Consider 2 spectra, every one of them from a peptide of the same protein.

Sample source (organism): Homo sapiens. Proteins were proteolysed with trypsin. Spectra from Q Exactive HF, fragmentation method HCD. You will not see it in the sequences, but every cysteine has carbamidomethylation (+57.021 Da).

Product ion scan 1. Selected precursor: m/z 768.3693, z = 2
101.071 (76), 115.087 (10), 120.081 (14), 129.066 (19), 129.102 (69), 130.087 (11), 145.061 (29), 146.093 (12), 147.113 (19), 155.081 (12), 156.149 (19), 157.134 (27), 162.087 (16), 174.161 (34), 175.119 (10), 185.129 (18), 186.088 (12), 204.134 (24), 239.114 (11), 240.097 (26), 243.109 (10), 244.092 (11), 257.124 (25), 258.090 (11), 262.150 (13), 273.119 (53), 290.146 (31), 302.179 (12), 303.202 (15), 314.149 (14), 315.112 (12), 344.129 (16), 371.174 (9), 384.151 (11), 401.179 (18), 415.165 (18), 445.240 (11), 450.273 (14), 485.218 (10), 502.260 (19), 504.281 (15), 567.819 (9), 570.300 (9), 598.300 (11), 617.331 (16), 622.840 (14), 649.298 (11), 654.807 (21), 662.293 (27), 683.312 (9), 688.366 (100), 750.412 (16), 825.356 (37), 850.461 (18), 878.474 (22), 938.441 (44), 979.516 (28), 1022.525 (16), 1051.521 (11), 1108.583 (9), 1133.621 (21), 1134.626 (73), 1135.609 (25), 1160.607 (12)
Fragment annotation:
y1-H2O: 129.10
y1-NH3: 130.09
y1: 147.11
y4: 445.24
b5: 485.22
y5: 502.26
b6: 598.30
y11(2+): 654.81
y6: 662.29
y12(2+): 683.31
y7: 825.36
y8: 938.44
y9: 1051.52
ID: LGGPCILYCGPSNK, probability 99%

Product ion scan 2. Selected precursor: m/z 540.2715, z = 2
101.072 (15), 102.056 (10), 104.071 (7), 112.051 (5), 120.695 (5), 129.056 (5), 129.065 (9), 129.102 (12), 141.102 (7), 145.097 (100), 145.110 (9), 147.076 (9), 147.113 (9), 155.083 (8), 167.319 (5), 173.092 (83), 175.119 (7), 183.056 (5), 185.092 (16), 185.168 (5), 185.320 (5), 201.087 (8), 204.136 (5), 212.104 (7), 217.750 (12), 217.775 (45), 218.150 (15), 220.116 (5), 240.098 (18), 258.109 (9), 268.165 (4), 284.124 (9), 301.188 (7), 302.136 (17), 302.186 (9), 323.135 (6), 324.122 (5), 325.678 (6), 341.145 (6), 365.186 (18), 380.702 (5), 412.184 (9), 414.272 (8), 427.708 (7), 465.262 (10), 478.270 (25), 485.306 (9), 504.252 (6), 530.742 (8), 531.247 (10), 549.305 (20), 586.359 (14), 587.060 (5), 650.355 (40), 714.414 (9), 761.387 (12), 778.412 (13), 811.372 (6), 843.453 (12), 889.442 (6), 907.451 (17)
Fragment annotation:
immonium Q: 101.07
immonium E: 102.06
y1-H2O: 129.10
a2: 145.10
y1: 147.11
b2-H2O: 155.08
b2: 173.09
int(AE): 201.09
y2: 218.15
int(EQ-H2O): 240.10
int(EQ): 258.11
b3-H2O: 284.12
y3-CH4SO: 301.19
b3: 302.14
y6(2+): 325.68
y3: 365.19
y7-H2O(2+): 380.70
b4-H2O: 412.18
y4-CH4SO: 414.27
y4: 478.27
y5-CH4SO: 485.31
b5: 531.25
y5: 549.31
y6-CH4SO: 586.36
y6: 650.36
y7-CH4SO: 714.41
y7-NH3: 761.39
y7: 778.41
y8-CH4SO: 843.45
y8-H2O: 889.44
y8: 907.45
ID: TAEQTALM(ox)AK, probability 99%

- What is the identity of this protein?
  3'-5' exoribonuclease HELZ2 (HELZ2, Q9BYK8).